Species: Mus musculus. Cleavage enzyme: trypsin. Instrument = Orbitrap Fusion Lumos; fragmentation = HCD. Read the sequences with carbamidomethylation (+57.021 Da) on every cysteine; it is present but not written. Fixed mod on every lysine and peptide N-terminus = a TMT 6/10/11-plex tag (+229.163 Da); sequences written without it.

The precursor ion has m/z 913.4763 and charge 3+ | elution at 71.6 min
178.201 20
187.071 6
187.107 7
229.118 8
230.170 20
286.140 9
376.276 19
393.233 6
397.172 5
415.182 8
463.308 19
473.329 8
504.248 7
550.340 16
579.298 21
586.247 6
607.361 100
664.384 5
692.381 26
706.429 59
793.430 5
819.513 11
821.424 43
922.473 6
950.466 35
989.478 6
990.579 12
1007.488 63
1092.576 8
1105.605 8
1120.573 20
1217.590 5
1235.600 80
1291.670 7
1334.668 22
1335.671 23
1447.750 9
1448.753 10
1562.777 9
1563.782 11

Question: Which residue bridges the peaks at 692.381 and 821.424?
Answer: Here the gap is 129.043, a match for glutamate (E) with its residue mass of 129.043.

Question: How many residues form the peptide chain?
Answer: Length: 22 residues.

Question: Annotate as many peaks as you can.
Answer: 376.276 = y1; 463.308 = y2; 550.340 = y3; 607.361 = y4; 706.429 = y5; 819.513 = y6; 990.579 = y8; 1105.605 = y9; 1291.670 = y11; 393.233 = b1; 579.298 = b3; 692.381 = b4; 821.424 = b5; 950.466 = b6; 1007.488 = b7; 1120.573 = b8; 1235.600 = b9; 1334.668 = b10; 1447.750 = b11; 1562.777 = b12; 989.478 = b7-H2O; 1217.590 = b9-H2O; 664.384 = a4; 793.430 = a5; 922.473 = a6; 1092.576 = a8; 187.071 = int. GE; 229.118 = int. ID; 286.140 = int. GID; 415.182 = int. EGID; 230.170 = cleaved tag; 1335.671 = b10 isotope; 1448.753 = b11 isotope; 1563.782 = b12 isotope

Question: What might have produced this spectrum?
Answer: YGELEEGIDVLDADGNLVGSSK
Assignment confidence: secure

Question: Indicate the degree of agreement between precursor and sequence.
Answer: theoretical_mz=913.4761; error=+0.3 ppm.

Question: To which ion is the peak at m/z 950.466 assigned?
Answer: The ion at m/z 950.466 is b6, corresponding to the first 6 residues (YGELEE), charge 1+.